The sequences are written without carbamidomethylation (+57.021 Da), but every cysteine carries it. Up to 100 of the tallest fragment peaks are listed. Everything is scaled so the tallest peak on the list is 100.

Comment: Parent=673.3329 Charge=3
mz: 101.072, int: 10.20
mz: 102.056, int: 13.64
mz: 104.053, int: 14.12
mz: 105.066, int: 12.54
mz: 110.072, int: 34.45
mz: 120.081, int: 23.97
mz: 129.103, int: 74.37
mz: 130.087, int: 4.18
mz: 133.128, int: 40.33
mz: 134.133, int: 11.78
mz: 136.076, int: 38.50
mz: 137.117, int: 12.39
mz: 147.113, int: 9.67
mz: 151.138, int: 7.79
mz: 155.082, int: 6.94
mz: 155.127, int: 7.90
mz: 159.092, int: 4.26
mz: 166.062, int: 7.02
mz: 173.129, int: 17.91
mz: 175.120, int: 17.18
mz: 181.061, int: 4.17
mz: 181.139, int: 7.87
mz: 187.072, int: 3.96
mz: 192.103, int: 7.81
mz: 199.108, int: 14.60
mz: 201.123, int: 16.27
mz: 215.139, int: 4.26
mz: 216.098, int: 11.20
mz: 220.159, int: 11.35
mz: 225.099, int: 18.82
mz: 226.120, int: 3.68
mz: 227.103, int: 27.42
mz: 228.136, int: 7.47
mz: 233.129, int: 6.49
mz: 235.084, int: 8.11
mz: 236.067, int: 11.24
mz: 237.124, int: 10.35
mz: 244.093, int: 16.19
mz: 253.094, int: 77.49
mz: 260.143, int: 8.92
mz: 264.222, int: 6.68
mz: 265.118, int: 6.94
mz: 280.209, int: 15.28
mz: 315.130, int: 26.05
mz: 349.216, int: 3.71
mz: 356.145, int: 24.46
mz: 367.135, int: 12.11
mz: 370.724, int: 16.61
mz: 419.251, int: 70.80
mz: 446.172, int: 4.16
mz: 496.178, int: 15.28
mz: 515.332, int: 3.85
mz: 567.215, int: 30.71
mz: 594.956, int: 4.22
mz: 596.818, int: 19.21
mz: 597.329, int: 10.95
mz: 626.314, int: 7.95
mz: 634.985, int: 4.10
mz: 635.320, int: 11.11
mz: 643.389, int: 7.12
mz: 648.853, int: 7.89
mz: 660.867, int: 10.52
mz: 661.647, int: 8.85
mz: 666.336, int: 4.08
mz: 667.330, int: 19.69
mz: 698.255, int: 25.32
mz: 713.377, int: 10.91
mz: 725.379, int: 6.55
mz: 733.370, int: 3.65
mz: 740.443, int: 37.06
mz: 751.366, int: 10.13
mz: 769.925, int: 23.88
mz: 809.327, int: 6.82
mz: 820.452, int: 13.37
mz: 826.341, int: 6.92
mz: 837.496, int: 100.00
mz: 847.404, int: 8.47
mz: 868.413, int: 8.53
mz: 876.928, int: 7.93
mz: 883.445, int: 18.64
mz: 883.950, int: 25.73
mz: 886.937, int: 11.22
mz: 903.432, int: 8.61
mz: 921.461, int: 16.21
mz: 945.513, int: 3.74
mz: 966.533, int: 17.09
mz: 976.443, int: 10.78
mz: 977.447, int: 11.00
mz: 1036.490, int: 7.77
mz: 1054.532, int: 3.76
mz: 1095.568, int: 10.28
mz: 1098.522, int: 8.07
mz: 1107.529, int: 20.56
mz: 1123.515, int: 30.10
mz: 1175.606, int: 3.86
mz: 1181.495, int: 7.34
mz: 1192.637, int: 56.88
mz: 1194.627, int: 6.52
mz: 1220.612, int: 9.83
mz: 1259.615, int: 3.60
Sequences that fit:
1. DHNEAMKPEEPPQNLLR: confident
Mods: none | Precursor mass error: +4.0 ppm | Matched intensity: 55%
Fragment assignments: 837.50 = y7+ | 253.09 = b2+ | 419.25 = y7++ | 1192.64 = y10+ | 740.44 = y6+ | 110.07 = H immonium | 567.22 = b5+ | 227.10 = internal-PE | 315.13 = internal-NEA | 883.95 = y15++ 13C | 698.26 = b6+ | 356.15 = internal-PEE | 667.33 = precursor-H2O+++ | 596.82 = y10++ | 225.10 = a2+ | 883.45 = y15++ | 175.12 = y1+ | 966.53 = y8+ | 370.72 = y6++ | 244.09 = internal-NE | 496.18 = b4+ | 199.11 = internal-PE-CO | 104.05 = M immonium | 102.06 = E immonium | 367.14 = b3+ | 216.10 = internal-NE-CO | 660.87 = y11++ | 1095.57 = y9+ | 101.07 = Q immonium | 260.14 = internal-MK | 235.08 = b2-H2O+ | 228.14 = internal-NL | 1181.50 = b10+ | 643.39 = y5+ | 826.34 = b7+ | 809.33 = b7-NH3+ | 446.17 = internal-NEAM | 634.99 = y16+++ | 1175.61 = y10-NH3+ | 515.33 = y4+ | 226.12 = internal-PQ

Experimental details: The sample material stems from Homo sapiens. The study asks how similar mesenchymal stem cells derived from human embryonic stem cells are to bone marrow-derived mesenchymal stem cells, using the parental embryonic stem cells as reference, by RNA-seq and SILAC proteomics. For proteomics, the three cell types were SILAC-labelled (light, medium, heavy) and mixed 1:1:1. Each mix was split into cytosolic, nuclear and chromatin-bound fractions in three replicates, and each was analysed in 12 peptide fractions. Recorded for this sample: material: cultured cells; method: SILAC triplex (light, medium, heavy), Q Exactive HCD DDA; mixed cell types: embryonic stem cells, embryonic stem cell-derived MSC, bone marrow-derived MSC; extract: cytosolic protein fraction; fraction: 2. Proteins were digested with trypsin. For these spectra the fragmentation method was HCD.